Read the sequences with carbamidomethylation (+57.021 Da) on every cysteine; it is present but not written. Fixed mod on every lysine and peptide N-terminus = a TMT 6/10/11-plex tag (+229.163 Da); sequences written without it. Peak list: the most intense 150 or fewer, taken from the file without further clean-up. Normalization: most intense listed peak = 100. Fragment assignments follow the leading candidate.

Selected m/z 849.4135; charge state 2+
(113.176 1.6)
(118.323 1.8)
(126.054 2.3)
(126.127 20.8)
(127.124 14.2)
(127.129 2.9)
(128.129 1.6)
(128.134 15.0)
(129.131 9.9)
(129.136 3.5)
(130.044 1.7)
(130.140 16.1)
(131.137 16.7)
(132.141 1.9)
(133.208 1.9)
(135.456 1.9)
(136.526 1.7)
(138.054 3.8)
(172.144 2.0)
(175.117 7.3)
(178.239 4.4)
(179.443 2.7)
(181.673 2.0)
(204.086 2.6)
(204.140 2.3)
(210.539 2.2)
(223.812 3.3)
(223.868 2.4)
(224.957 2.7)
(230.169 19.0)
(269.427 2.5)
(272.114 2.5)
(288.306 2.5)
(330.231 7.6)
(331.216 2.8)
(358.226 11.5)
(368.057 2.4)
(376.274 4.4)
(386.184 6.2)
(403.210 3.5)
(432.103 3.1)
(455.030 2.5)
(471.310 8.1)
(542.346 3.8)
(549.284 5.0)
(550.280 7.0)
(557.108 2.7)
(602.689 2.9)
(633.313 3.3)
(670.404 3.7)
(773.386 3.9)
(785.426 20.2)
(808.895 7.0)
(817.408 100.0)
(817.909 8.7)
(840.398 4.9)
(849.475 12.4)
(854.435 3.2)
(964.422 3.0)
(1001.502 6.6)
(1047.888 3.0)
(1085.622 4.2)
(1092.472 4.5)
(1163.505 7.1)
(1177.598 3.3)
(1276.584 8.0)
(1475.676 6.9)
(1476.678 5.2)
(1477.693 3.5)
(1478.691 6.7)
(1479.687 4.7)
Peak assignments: [(175.117, "y1 +R"), (403.210, "y3 +PM"), (550.280, "y4 +F"), (358.226, "b1 +Q"), (471.310, "b2 +L"), (542.346, "b3 +A"), (670.404, "b4 +Q"), (785.426, "b5 +D"), (1001.502, "b7 +SE"), (386.184, "y3-NH3"), (633.313, "y5-CH4SO"), (1092.472, "y9-CH4SO"), (1163.505, "y10-CH4SO"), (1276.584, "y11-CH4SO"), (330.231, "a1"), (817.408, "prec-CH4SO²⁺"), (840.398, "prec-H2O²⁺"), (230.169, "intact tag"), (126.127, "reporter"), (127.124, "reporter"), (127.129, "reporter"), (128.129, "reporter"), (128.134, "reporter"), (129.131, "reporter"), (129.136, "reporter"), (130.140, "reporter"), (131.137, "reporter"), (132.141, "reporter iso1"), (817.909, "prec-CH4SO²⁺ iso1")]
Likeliest peptide: QLAQDSEM[Oxidation]FPMR, probability 0.99
Modifications: oxidation on M8
Calculated mass: 1696.8116 Da
Mass error: +0.5 ppm
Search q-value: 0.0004
From protein: D-aspartate oxidase (DDO, A0ABI7VYI5)
Position in protein: 222-233
Neutral mass: 1696.812 Da

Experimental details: Species: Felis catus. Digestion of the proteins employed trypsin. The data come from Orbitrap Fusion Lumos.